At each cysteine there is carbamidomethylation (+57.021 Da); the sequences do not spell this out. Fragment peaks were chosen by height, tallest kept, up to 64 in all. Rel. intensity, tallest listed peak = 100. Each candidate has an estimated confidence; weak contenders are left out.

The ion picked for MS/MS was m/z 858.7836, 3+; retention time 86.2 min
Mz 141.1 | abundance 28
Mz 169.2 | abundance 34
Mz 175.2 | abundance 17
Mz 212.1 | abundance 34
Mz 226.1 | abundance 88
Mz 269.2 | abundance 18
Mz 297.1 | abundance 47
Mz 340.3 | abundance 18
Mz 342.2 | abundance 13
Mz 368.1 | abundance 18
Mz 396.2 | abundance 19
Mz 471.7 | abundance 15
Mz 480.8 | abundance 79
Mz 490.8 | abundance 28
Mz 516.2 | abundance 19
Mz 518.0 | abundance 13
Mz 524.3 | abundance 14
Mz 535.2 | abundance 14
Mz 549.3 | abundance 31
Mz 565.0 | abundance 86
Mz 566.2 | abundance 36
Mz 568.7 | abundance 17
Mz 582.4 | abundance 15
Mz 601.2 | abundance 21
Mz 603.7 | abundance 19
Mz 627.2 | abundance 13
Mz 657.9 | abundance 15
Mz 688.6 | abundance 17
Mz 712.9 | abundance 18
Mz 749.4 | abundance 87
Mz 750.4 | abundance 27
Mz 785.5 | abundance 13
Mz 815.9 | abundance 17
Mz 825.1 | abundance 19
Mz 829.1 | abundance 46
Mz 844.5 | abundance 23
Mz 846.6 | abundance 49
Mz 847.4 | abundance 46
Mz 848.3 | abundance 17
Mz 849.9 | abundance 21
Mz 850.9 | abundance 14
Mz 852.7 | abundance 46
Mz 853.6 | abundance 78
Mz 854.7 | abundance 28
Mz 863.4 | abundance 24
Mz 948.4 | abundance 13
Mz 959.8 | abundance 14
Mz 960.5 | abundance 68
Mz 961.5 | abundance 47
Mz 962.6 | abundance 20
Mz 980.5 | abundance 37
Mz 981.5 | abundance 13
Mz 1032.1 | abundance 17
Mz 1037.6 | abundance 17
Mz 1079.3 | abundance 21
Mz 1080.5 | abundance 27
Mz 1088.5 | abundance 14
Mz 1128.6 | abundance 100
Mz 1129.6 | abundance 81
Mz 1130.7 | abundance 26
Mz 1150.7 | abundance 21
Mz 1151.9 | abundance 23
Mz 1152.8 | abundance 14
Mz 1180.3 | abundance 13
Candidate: GLPQGIAEALEAPAGAPAPNPTAASFR
Est. probability: 0.90
Calculated monoisotopic mass: 2573.3238 Da; Precursor error: +2.0 ppm; Matched intensity: 40%; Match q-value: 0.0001; Source protein: Alpha/beta hydrolase (BK022_10695, A0A1S1P105); Protein positions: 141-167; Taxon: Methylorubrum extorquens
Fragment annotation:
Mz 141.1 | abundance 28 | assignment n/a
Mz 169.2 | abundance 34 | assignment n/a
Mz 175.2 | abundance 17 | assignment y(1)
Mz 212.1 | abundance 34 | assignment n/a
Mz 226.1 | abundance 88 | assignment n/a
Mz 269.2 | abundance 18 | assignment n/a
Mz 297.1 | abundance 47 | assignment n/a
Mz 340.3 | abundance 18 | assignment n/a
Mz 342.2 | abundance 13 | assignment n/a
Mz 368.1 | abundance 18 | assignment n/a
Mz 396.2 | abundance 19 | assignment b(4)
Mz 471.7 | abundance 15 | assignment n/a
Mz 480.8 | abundance 79 | assignment y(9)^2+
Mz 490.8 | abundance 28 | assignment n/a
Mz 516.2 | abundance 19 | assignment n/a
Mz 518.0 | abundance 13 | assignment n/a
Mz 524.3 | abundance 14 | assignment n/a
Mz 535.2 | abundance 14 | assignment n/a
Mz 549.3 | abundance 31 | assignment b(6)-NH3
Mz 565.0 | abundance 86 | assignment y(11)^2+
Mz 566.2 | abundance 36 | assignment n/a
Mz 568.7 | abundance 17 | assignment n/a
Mz 582.4 | abundance 15 | assignment n/a
Mz 601.2 | abundance 21 | assignment n/a
Mz 603.7 | abundance 19 | assignment n/a
Mz 627.2 | abundance 13 | assignment n/a
Mz 657.9 | abundance 15 | assignment n/a
Mz 688.6 | abundance 17 | assignment b(15)^2+
Mz 712.9 | abundance 18 | assignment y(15)^2+
Mz 749.4 | abundance 87 | assignment y(7)
Mz 750.4 | abundance 27 | assignment y(7) M+1
Mz 785.5 | abundance 13 | assignment n/a
Mz 815.9 | abundance 17 | assignment n/a
Mz 825.1 | abundance 19 | assignment n/a
Mz 829.1 | abundance 46 | assignment n/a
Mz 844.5 | abundance 23 | assignment n/a
Mz 846.6 | abundance 49 | assignment n/a
Mz 847.4 | abundance 46 | assignment n/a
Mz 848.3 | abundance 17 | assignment n/a
Mz 849.9 | abundance 21 | assignment n/a
Mz 850.9 | abundance 14 | assignment n/a
Mz 852.7 | abundance 46 | assignment precursor-H2O^3+
Mz 853.6 | abundance 78 | assignment n/a
Mz 854.7 | abundance 28 | assignment n/a
Mz 863.4 | abundance 24 | assignment y(8)
Mz 948.4 | abundance 13 | assignment n/a
Mz 959.8 | abundance 14 | assignment n/a
Mz 960.5 | abundance 68 | assignment y(9)
Mz 961.5 | abundance 47 | assignment y(9) M+1
Mz 962.6 | abundance 20 | assignment n/a
Mz 980.5 | abundance 37 | assignment n/a
Mz 981.5 | abundance 13 | assignment n/a
Mz 1032.1 | abundance 17 | assignment n/a
Mz 1037.6 | abundance 17 | assignment n/a
Mz 1079.3 | abundance 21 | assignment n/a
Mz 1080.5 | abundance 27 | assignment n/a
Mz 1088.5 | abundance 14 | assignment n/a
Mz 1128.6 | abundance 100 | assignment y(11)
Mz 1129.6 | abundance 81 | assignment y(11) M+1
Mz 1130.7 | abundance 26 | assignment n/a
Mz 1150.7 | abundance 21 | assignment b(12)
Mz 1151.9 | abundance 23 | assignment n/a
Mz 1152.8 | abundance 14 | assignment n/a
Mz 1180.3 | abundance 13 | assignment n/a

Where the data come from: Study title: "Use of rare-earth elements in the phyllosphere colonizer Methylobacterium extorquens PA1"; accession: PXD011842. The sample comes from Methylorubrum extorquens PA1. The sample: strain: PA1; material: bacterial cells; setting: in planta (Arabidopsis thaliana phyllosphere). Enzymatic digestion was performed using trypsin. Fragment spectra were generated by HCD and measured on Orbitrap Fusion. Fragment tolerance: 0.5 m/z.